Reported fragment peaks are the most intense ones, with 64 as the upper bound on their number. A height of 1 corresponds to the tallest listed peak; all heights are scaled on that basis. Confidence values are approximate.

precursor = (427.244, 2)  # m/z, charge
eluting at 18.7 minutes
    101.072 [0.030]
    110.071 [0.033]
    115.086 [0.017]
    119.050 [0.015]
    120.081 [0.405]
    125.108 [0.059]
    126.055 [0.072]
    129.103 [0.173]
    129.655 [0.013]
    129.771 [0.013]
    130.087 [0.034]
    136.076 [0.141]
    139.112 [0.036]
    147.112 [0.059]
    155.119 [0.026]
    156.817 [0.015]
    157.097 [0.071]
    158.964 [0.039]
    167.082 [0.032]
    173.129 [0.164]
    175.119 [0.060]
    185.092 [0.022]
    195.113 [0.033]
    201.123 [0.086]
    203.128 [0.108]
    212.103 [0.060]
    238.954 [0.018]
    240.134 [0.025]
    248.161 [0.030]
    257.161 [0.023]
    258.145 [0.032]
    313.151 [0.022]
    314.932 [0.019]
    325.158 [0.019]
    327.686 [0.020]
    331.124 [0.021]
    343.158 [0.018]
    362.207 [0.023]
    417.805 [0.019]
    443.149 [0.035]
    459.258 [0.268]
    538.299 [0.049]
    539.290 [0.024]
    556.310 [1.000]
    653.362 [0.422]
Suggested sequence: LSPPPNTK
Chance of being right: 99%
Lower-ranked matches: none found
Modifications: none
Share of listed intensity explained: 66%
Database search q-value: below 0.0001
Protein: Ion-translocating oxidoreductase complex subunit C (rnfC, A0A0B7GX01)
Protein positions: 146-153
Measured neutral mass: 852.473 Da
Order not shown by the fragments: L1-S2
Ion assignments:
129.10: y1-H2O
130.09: y1-NH3
147.11: y1
157.10: SP-CO internal
167.08: SP-H2O internal
173.13: a2
185.09: SP internal
195.11: PP internal
201.12: b2
212.10: PN internal
248.16: y2
313.15: PNT internal
362.21: y3
459.26: y4
538.30: y5-H2O
539.29: y5-NH3
556.31: y5
653.36: y6

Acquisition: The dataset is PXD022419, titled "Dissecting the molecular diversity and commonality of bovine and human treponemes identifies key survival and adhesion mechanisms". Recorded for this sample: material: cell pellet. Digest: trypsin. Data acquired on Q Exactive.